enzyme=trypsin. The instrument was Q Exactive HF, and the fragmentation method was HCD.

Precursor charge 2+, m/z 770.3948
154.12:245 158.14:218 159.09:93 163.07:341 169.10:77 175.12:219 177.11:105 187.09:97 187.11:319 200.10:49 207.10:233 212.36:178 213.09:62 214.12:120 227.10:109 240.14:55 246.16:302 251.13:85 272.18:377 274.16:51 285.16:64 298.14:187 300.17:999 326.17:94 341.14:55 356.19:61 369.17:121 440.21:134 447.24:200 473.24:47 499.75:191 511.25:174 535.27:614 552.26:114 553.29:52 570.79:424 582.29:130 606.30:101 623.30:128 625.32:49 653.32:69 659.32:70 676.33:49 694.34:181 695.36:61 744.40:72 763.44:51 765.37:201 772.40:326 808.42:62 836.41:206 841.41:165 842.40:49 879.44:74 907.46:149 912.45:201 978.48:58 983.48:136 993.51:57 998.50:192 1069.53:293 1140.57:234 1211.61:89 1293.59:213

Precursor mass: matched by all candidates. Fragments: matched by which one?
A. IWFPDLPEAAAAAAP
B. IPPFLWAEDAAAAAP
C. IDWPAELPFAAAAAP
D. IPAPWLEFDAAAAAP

Answer: A

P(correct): 0.99
Peak identities: y2 187.11, b2 300.17, b3 447.24, b5 659.32, b6 772.40, b8 998.50, b9 1069.53, b10 1140.57, b11 1211.61, y2-H2O 169.10, y3-H2O 240.14, y8-H2O 653.32, y11-H2O 978.48, a2 272.18, int AAA 214.12, int AAAA 285.16, int PEA 298.14, int PDL 326.17, int PEAA 369.17, int PEAAA 440.21, int PEAAAA 511.25, int PDLPE 552.26, int PDLPEA 623.30, W immonium 159.09